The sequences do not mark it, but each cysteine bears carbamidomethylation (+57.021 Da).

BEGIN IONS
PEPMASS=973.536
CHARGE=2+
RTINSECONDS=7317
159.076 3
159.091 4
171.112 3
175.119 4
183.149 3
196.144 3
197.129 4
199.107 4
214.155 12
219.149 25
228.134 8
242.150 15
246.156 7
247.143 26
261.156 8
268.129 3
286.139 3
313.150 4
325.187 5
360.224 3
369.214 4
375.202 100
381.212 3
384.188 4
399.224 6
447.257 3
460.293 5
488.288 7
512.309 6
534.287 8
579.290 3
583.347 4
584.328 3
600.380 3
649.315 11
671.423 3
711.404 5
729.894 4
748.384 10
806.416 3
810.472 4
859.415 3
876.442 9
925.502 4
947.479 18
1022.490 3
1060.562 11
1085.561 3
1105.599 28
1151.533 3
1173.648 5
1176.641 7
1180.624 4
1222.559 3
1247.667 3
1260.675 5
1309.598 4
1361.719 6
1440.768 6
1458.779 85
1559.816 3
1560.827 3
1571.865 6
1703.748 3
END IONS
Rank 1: FVQIPTSLLAQVDSSVGGK, probability 99%
Calculated monoisotopic mass: 1945.0520 Da
Explained intensity: 75%
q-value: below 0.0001
Species: Ruegeria pomeroyi
Peak identities: 171.112 (int. PT-CO); 199.107 (int. PT); 214.155 (int. QI-CO); 219.149 (a2); 228.134 (int. VQ); 242.150 (int. QI); 247.143 (b2); 261.156 (y3); 268.129 (int. PTS-H2O); 286.139 (int. PTS); 360.224 (y4); 375.202 (b3); 399.224 (int. IPTS); 447.257 (y5); 460.293 (a4); 488.288 (b4); 512.309 (int. PTSLL); 534.287 (y6); 583.347 (int. PTSLLA); 649.315 (y7); 729.894 (y15^2+); 748.384 (y8); 859.415 (y9-NH3); 876.442 (y9); 947.479 (y10); 1060.562 (y11); 1173.648 (y12); 1260.675 (y13); 1361.719 (y14); 1440.768 (y15-H2O); 1458.779 (y15); 1571.865 (y16)
Likely co-fragmented peptide: TGLPLNMKPAFWPTNAAPSSYAIIAAGR/3 at m/z 972.51, with 159.076 (b2); 175.119 (y1); 369.214 (b4); 600.380 (y6); 671.423 (y7); 1105.599 (y11); 1176.641 (y12); 1247.667 (y13); 1559.816 (y16)

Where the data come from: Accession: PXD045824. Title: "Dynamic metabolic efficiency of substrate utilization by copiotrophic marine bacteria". The study covers Alteromonas macleodii and Ruegeria pomeroyi DSS-3. The proteins had been digested by trypsin. These spectra were measured on Orbitrap Fusion.